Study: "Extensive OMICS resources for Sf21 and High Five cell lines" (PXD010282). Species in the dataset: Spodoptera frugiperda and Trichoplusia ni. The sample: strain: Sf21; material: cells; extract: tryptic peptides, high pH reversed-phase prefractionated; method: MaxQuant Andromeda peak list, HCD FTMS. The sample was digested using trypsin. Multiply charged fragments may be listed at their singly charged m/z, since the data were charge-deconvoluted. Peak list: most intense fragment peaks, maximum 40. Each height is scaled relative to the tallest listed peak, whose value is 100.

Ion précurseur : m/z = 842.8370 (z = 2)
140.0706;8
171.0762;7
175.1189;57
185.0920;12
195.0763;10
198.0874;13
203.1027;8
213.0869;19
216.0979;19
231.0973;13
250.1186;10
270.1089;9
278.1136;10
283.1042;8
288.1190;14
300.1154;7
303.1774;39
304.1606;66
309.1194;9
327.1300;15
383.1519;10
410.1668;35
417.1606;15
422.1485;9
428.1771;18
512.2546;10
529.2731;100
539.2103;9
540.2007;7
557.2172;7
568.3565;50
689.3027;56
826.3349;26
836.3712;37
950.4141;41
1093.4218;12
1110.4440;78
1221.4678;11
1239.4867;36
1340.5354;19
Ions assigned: 175.1189 y1 +R, 303.1774 y3 +GA, 529.2731 y5 +PE, 689.3027 y6 +C[Carbamidomethyl], 836.3712 y7 +F, 950.4141 y8 +N, 1110.4440 y9 +C[Carbamidomethyl], 1239.4867 y10 +E, 1340.5354 y11 +T, 231.0973 b2 +ET, 1093.4218 y9-NH3, 1221.4678 y10-H2O, 213.0869 b2-H2O, 327.1300 b3-H2O, 428.1771 b4-H2O, 557.2172 b5-H2O, 203.1027 a2, 198.0874 internal-TN-H2O, 216.0979 internal-TN, 422.1485 internal-C[Carbamidomethyl]NF
Candidates: {"ETNTEC[Carbamidomethyl]NFC[Carbamidomethyl]PEGAR": "secure"}
Formula: C66H101N21O27S2 | Calculated mass: 1683.6617 Da | Explained intensity: 65% | Cleavages seen: 10 of 13 | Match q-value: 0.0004 | Residues the ladder does not order: E1-T2, P10-E11, G12-A13